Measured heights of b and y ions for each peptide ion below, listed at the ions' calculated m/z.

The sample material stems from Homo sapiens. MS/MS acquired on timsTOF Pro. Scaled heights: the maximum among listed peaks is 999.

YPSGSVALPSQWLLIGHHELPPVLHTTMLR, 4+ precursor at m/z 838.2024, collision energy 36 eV
(436.245 69) <y7(2+)>
(520.291 538) <y4>
(621.339 606) <y5>
(758.398 723) <y6>
(775.398 289) <b8>
(970.550 503) <y8>
(982.549 62) <y17(2+)>
(1067.603 145) <y9>
(1087.542 413) <b11>
(1093.573 365) <b20(2+)>
(1288.202 999) <y22(2+)>

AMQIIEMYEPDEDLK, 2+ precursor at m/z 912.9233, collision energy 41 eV
(331.143 999) <b3>
(375.224 385) <y3>
(444.228 481) <b4>
(557.312 300) <b5>
(619.293 235) <y5>
(686.354 99) <b6>
(716.346 474) <y6>
(845.389 290) <y7>
(1008.452 208) <y8>
(1139.493 205) <y9>
(1268.535 194) <y10>
(1381.619 150) <y11>
(1494.703 119) <y12>

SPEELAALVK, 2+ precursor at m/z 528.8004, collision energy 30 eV
(246.181 524) <y2>
(314.135 502) <b3>
(359.265 563) <y3>
(430.302 290) <y4>
(443.177 559) <b4>
(501.340 739) <y5>
(556.261 40) <b5>
(614.424 475) <y6>
(627.298 387) <b6>
(698.336 686) <b7>
(743.466 999) <y7>
(811.420 312) <b8>
(872.509 722) <y8>
(910.488 145) <b9>
(969.562 528) <y9>

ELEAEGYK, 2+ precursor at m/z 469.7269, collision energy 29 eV
(310.176 350) <y2>
(367.198 999) <y3>
(496.240 519) <y4>
(567.277 497) <y5>
(696.320 440) <y6>
(809.404 327) <y7>

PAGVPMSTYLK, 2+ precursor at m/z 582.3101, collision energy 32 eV
(226.119 351) <b3>
(325.187 275) <b4>
(423.260 422) <y3>
(611.340 293) <y5>
(741.360 595) <b8>
(742.380 226) <y6>
(839.433 999) <y7>
(904.423 191) <b9>
(938.502 191) <y8>
(995.523 311) <y9>
(1066.560 133) <y10>

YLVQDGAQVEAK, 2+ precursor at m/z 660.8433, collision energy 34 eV
(277.155 715) <b2>
(347.193 424) <y3>
(376.223 272) <b3>
(446.261 999) <y4>
(504.282 309) <b4>
(702.378 642) <y7>
(817.405 321) <y8>
(875.426 793) <b8>
(945.464 618) <y9>
(1044.532 502) <y10>
(1157.616 563) <y11>

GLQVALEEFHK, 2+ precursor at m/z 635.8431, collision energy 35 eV
(284.172 340) <y2>
(299.171 383) <b3>
(398.240 711) <b4>
(431.240 220) <y3>
(469.277 754) <b5>
(560.283 474) <y4>
(582.361 250) <b6>
(689.325 853) <y5>
(711.404 370) <b7>
(802.409 999) <y6>
(873.446 207) <y7>
(972.515 861) <y8>
(1100.573 215) <y9>
(1124.573 39) <b10>